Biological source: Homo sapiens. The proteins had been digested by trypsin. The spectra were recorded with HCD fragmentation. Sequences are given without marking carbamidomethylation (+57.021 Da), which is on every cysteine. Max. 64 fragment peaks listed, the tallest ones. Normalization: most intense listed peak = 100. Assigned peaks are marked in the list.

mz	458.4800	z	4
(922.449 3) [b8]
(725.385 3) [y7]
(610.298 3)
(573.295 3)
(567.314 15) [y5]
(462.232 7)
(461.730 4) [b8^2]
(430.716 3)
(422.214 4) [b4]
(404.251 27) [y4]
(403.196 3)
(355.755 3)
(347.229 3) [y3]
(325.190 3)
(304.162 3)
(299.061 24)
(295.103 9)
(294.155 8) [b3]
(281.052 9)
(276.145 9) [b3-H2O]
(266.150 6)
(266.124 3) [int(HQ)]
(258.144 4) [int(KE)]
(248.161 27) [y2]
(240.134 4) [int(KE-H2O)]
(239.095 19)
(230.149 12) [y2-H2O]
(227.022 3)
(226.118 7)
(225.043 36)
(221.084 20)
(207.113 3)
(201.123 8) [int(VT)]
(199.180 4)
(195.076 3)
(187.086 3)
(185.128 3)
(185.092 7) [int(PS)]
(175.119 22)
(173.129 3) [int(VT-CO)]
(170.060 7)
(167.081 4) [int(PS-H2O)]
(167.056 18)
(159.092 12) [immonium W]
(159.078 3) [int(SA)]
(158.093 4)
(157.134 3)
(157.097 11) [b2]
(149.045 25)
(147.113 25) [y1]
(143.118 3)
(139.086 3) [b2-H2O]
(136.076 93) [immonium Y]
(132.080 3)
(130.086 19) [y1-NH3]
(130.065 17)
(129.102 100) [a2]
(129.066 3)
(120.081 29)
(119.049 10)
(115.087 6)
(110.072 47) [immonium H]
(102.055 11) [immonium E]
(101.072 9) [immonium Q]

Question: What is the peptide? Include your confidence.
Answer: GVHQKEGWPSSAYGVTK (confidence 90%)